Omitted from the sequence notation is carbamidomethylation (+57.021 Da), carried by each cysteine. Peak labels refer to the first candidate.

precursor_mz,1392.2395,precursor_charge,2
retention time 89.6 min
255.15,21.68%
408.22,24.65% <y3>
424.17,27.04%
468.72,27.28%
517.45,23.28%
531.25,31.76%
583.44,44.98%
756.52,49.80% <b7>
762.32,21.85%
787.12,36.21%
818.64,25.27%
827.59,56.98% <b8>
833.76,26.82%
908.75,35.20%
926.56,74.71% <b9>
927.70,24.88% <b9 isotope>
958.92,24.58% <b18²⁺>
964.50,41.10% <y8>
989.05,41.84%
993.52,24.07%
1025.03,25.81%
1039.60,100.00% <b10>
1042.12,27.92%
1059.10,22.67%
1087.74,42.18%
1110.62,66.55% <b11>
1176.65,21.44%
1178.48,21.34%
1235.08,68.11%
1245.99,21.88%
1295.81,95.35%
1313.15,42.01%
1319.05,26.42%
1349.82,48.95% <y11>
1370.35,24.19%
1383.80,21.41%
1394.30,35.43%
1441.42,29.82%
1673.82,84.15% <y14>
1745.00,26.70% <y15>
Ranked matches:
1) HGFTSLLAVIAPNLPCKPNTLMFNK (confidence 0.90)
Elemental formula: C127H203N33O33S2
Theoretical neutral mass: 2782.4662 Da
Matched intensity: 41%
Backbone bonds with an ion: 9 of 24
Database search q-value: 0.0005
Source protein: 5,6,7,8-tetrahydromethanopterin hydro-lyase (Mchl_2169, B7KXE2)
Position in protein: 47-71
Protein's organism: Methylorubrum extorquens
Measured neutral mass: 2782.464 Da
Order taken from the database: H1-L7, P12-L14, P15-K17, N19-M22, F23-K25

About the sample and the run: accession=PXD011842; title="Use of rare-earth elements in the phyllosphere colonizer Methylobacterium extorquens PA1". Source species: Methylorubrum extorquens PA1. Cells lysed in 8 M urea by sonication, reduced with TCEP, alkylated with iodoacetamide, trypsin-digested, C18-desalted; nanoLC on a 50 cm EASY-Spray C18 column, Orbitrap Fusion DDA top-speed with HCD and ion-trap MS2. Recorded for this sample: strain: PA1; material: bacterial cells; setting: in planta (Arabidopsis thaliana phyllosphere). Protease for the digest: trypsin. Mass spectrometer Orbitrap Fusion, fragmentation HCD. MS2 resolution: low (0.5 m/z tolerance).